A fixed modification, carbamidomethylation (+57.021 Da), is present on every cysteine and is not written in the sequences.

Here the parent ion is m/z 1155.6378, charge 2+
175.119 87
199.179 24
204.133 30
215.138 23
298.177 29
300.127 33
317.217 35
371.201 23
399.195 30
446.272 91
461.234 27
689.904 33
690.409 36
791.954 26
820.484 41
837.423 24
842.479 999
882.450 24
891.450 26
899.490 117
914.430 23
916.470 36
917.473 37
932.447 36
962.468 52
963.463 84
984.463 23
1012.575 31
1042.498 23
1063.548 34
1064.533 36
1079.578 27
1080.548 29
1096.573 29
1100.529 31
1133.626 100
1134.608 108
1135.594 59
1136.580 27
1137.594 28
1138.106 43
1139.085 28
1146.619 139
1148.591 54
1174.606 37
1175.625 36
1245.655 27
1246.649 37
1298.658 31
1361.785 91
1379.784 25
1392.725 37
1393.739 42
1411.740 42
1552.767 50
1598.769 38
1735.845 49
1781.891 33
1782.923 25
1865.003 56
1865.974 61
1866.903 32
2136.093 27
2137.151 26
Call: GQNVLDTGFPIRIPVGAETLGR
Posterior probability: 90%
Alternative assignments: n/a
Molecular formula: C102H168N30O31
Error: +5.1 ppm
Share of listed intensity explained: 52%
Bond coverage: 9 of 21
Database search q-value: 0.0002
Residues whose order the peaks leave open: G1-N3, L5-D6, G8-F9, P10-R12, P14-E18, T19-G21
Peak annotations:
y1	175.119
y4	446.272
y9	899.490
y10	1012.575
y13^2+	689.904
y15^2+	791.954
y16^2+	842.479
b3	300.127
b4	399.195
b9	932.447
b18	1865.003
y13-17	1361.785
b9-18	914.430
b13-18	1393.739
a4	371.201
prec-18^2+	1146.619
internal TL	215.138
y13^2+ isotope	690.409

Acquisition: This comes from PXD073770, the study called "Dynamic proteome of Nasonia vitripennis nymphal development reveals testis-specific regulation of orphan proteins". Species: Nasonia vitripennis. Proteins were subjected to digestion with trypsin. Data were collected on Q Exactive HF.